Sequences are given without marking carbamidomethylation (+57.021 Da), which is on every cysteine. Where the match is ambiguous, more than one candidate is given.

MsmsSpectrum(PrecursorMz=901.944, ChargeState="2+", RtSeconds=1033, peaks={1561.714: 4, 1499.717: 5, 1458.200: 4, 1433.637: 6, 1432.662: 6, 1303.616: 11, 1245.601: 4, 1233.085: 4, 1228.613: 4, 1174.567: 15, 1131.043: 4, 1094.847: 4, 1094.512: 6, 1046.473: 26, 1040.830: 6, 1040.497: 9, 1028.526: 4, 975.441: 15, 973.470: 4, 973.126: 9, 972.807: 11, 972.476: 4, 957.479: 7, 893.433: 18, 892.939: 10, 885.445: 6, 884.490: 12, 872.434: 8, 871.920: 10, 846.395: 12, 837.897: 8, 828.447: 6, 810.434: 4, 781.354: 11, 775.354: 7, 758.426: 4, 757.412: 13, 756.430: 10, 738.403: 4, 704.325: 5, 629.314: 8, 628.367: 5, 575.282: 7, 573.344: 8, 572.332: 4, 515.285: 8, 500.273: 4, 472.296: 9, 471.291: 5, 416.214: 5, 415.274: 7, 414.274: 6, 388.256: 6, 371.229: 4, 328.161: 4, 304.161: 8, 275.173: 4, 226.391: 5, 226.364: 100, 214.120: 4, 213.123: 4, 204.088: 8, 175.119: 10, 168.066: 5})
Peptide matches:
* KLEEEKAEAAEAAEER (confidence 99%)
Mods: none
Theoretical neutral mass: 1801.8694 Da
Share of listed intensity explained: 41%
Protein: Hamartin (TSC1, Q92574)
Position in protein: 977-992
Protein's organism: Homo sapiens
Neutral mass: 1801.873 Da
Residues the ladder does not order: A12-E14
Explained peaks: y1 175.119; y2 304.161; y5 575.282; y6 704.325; y7 775.354; y8 846.395; y9 975.441; y10 1046.473; y11 1174.567; y12 1303.616; y13 1432.662; y14 1561.714; y14++ 781.354; y15++ 837.897; b3 371.229; b4 500.273; b5 629.314; b6 757.412; b7 828.447; b8 957.479; b9 1028.526; b11 1228.613; b14 1499.717; b7-H2O 810.434; p-H2O++ 892.939; p-NH3++ 893.433

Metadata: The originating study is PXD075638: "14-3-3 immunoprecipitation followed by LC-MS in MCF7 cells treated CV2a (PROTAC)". Organism(s): Homo sapiens. Sample details: strain: MCF7; material: cells; extract: pan-14-3-3 immunoprecipitation. The proteins underwent trypsin digestion. Acquisition: HCD on Orbitrap Exploris 480.